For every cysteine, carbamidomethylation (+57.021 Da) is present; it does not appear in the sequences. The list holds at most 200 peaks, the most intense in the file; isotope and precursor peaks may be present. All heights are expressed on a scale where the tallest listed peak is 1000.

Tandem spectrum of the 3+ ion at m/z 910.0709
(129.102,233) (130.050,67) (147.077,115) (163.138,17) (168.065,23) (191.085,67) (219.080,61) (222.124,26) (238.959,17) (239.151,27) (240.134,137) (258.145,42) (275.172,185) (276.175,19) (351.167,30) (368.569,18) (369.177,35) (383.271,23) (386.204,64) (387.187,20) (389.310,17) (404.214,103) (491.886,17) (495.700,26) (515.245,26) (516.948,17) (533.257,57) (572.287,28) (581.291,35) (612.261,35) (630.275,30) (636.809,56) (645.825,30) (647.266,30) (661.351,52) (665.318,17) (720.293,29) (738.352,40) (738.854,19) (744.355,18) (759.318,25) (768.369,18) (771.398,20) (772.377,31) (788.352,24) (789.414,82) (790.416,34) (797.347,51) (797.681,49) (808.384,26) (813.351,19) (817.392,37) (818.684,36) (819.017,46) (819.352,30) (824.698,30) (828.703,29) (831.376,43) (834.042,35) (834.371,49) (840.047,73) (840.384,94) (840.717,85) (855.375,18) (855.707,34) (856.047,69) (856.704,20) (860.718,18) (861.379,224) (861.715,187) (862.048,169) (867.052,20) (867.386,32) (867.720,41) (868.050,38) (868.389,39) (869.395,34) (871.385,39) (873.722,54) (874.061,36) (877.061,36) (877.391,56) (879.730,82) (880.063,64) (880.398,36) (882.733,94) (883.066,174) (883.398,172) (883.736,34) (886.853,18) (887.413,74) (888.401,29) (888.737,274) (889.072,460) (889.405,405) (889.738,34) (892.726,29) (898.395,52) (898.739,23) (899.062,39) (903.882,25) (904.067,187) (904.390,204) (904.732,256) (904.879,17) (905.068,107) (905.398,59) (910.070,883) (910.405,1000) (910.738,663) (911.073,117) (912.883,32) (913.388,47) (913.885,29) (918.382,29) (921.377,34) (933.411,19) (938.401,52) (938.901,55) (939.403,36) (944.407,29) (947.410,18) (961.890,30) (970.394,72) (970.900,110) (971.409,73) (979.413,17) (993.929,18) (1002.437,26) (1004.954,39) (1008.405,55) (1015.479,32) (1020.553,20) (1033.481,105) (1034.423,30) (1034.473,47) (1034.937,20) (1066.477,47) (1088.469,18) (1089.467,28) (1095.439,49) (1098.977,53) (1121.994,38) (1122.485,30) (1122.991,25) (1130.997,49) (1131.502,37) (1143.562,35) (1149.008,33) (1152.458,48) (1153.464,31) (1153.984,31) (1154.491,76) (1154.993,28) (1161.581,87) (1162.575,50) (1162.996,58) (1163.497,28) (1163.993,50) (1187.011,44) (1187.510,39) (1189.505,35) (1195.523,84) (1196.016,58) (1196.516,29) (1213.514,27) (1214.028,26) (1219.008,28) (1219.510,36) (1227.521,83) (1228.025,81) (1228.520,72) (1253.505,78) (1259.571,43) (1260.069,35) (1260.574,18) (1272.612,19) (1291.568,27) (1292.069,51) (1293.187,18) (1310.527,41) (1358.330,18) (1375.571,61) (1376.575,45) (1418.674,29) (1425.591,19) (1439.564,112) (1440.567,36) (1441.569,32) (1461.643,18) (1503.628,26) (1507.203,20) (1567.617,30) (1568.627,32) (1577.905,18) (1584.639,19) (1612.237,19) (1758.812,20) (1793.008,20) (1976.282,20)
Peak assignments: 147.077 y1 | 275.172 y2 | 404.214 y3 | 533.257 y4 | 661.351 y5 | 789.414 y6 | 1033.481 y8 | 1161.581 y9 | 581.291 y9²⁺ | 1418.674 y11 | 738.352 y12²⁺ | 817.392 y14²⁺ | 1004.954 y19²⁺ | 219.080 b2 | 720.293 b6 | 921.377 b9 | 1008.405 b10 | 1095.439 b11 | 1152.458 b12 | 1253.505 b13 | 1310.527 b14 | 1439.564 b15 | 1567.617 b16 | 912.883 b18²⁺ | 970.394 b19²⁺ | 1034.423 b20²⁺ | 1162.996 b22²⁺ | 1227.521 b23²⁺ | 1291.568 b24²⁺ | 130.050 y1-NH3 | 258.145 y2-NH3 | 386.204 y3-H2O | 387.187 y3-NH3 | 515.245 y4-H2O | 771.398 y6-H2O | 772.377 y6-NH3 | 887.413 y7-NH3 | 1143.562 y9-H2O | 572.287 y9-H2O²⁺ | 1272.612 y10-NH3 | 636.809 y10-NH3²⁺ | 808.384 y14-H2O²⁺ | 944.407 b10-CH4SO | 495.700 b10-H2O²⁺ | 1189.505 b13-CH4SO | 1375.571 b15-CH4SO | 1503.628 b16-CH4SO | 903.882 b18-H2O²⁺ | 961.890 b19-NH3²⁺ | 1089.467 b21-H2O²⁺ | 1153.984 b22-H2O²⁺ | 1154.491 b22-NH3²⁺ | 1219.008 b23-NH3²⁺ | 191.085 a2 | 888.737 precursor-CH4SO³⁺ | 904.067 precursor-H2O³⁺ | 904.390 precursor-NH3³⁺ | 910.070 precursor³⁺ | 276.175 y2 isotope | 738.854 y12²⁺ isotope | 790.416 y6 isotope | 889.072 precursor-CH4SO³⁺ isotope | 889.405 precursor-CH4SO³⁺ 2nd isotope | 889.738 precursor-CH4SO³⁺ 3rd isotope | 904.732 precursor-NH3³⁺ isotope | 905.068 precursor-NH3³⁺ 2nd isotope | 905.398 precursor-NH3³⁺ 3rd isotope | 910.405 precursor³⁺ isotope | 910.738 precursor³⁺ 2nd isotope | 911.073 precursor³⁺ 3rd isotope | 913.388 b18²⁺ isotope | 913.885 b18²⁺ 2nd isotope | 970.900 b19²⁺ isotope | 971.409 b19²⁺ 2nd isotope | 1153.464 b12 isotope | 1154.993 b22-NH3²⁺ isotope | 1162.575 y9 isotope | 1163.497 b22²⁺ isotope | 1163.993 b22²⁺ 2nd isotope | 1219.510 b23-NH3²⁺ isotope | 1228.025 b23²⁺ isotope | 1228.520 b23²⁺ 2nd isotope | 1292.069 b24²⁺ isotope | 1376.575 b15-CH4SO isotope | 1440.567 b15 isotope | 1441.569 b15 2nd isotope | 1568.627 b16 isotope
Putative IDs:
- M(+15.99)ASEREGSGSSGTGEQKEDQKEEKQ	firm
Chemical formula: C105H174N34O49S; Theoretical neutral mass: 2727.1890 Da; Error: +0.7 ppm; Measured neutral mass: 2727.191 Da

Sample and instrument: The sample is from Homo sapiens. Sample conditions: clinical group: histologically normal; time: fetal; material: gut; extract: basic reversed-phase peptide fractionation; method: basic reversed-phase fractionation, LTQ Orbitrap Elite; fraction: 02. Spectra were acquired by HCD fragmentation.